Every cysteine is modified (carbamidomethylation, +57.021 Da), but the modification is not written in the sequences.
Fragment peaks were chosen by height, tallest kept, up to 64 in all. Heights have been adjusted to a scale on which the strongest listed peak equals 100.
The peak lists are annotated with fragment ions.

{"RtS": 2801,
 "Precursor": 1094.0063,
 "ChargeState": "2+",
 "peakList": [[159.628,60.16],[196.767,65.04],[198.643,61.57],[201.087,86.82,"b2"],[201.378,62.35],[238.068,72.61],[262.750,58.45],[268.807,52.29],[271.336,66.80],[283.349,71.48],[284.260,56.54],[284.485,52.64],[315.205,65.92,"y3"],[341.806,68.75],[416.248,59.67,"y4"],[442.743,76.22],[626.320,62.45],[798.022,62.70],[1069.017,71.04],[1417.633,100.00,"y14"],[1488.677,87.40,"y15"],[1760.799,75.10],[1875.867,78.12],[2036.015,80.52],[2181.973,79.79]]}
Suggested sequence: AEVQAEAAAADNGVEETDTPAK
Assignment confidence: 60%
Not ruled out: nothing close

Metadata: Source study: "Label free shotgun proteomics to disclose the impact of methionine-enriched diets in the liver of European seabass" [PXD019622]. The specimen is from Dicentrarchus labrax. Recorded for this sample: material: liver; time: 85 days of feeding. Proteins were cut into peptides with trypsin. These spectra were measured on Q Exactive.